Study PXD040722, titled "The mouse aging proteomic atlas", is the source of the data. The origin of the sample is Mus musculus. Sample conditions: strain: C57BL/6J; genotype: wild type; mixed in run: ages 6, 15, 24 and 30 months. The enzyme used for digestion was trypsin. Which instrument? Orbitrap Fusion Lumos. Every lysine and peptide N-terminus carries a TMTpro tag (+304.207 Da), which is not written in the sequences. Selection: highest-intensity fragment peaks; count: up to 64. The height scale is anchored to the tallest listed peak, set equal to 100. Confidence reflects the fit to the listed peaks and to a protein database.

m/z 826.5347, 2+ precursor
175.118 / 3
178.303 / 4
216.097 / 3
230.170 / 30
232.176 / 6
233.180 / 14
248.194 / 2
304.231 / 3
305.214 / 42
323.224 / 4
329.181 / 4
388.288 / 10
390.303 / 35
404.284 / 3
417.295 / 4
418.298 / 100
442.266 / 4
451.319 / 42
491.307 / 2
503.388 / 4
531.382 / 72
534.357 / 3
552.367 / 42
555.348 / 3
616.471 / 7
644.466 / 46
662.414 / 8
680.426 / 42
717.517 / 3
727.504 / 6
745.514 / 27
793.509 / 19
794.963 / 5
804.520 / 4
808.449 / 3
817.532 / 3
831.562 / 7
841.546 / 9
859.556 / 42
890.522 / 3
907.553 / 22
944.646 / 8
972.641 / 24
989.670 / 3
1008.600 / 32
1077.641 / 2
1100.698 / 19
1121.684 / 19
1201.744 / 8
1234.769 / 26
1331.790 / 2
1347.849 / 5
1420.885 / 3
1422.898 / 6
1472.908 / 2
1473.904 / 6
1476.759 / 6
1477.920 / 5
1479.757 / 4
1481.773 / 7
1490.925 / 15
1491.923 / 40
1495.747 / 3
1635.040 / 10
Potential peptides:
1) ILLTNIQTK | 99%
Modified residues: only the fixed ones
Molecular formula: C63[13C]14H136N14[15N]4O20
Precursor mass error: +1.2 ppm
Intensity explained: 77%
Backbone bonds with an ion: 8 of 8
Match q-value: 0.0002
Protein match: Bifunctional coenzyme A synthase (Coasy, Q9DBL7)
Location: 85-93
Protein's organism: Mus musculus
Measured neutral mass: 1651.055 Da
Order not fixed by the main ion series: none
Labelled peaks: 418.298 (b(1)), 531.382 (b(2)), 644.466 (b(3)), 451.319 (y(1)), 305.214 (whole tag), 680.426 (y(3)), 552.367 (y(2)), 859.556 (b(5)), 390.303 (a(1)), 1008.600 (y(6)), 745.514 (b(4)), 1234.769 (y(8)), 972.641 (b(6)), 907.553 (y(5)), 793.509 (y(4)), 1100.698 (b(7)), 1121.684 (y(7)), 841.546 (b(5)-18), 944.646 (a(6)), 1201.744 (b(8)), 662.414 (y(3)-18), 616.471 (a(3)), 831.562 (a(5)), 727.504 (b(4)-18), 442.266 (int LLTN), 329.181 (int LTN), 503.388 (a(2)), 890.522 (y(5)-17), 817.532 (precursor-18^2), 717.517 (a(4)), 216.097 (int TN), 534.357 (y(2)-18)